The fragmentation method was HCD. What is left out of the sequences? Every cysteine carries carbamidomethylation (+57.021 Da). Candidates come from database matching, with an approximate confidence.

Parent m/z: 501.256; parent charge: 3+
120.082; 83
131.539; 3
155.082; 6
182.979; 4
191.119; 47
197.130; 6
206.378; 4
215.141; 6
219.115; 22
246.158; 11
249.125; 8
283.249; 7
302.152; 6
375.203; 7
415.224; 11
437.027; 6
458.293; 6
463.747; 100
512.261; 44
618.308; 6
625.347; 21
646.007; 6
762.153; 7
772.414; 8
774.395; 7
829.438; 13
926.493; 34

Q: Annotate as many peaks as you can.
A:
y8^2	463.747
imm. F	120.082
a2	191.119
y4	512.261
y8	926.493
b2	219.115
y5	625.347
y7	829.438
y2	246.158
y7^2	415.224
y6	772.414
y3	375.203
int. PGF	302.152
int. PG	155.082

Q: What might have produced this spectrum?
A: AFELDPGFIHEAR
P(correct): 99%
Other contenders: -

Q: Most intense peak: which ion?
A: mz=463.747; ion=y8^2; description=the last 8 residues (PGFIHEAR), charge 2+

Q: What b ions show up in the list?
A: b2.

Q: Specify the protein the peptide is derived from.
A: Interleukin-9 receptor (IL9R, Q01113), residues 211 to 223.

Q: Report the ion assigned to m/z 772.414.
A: The ion at m/z 772.414 is y6, corresponding to the last 6 residues (FIHEAR), charge 1+.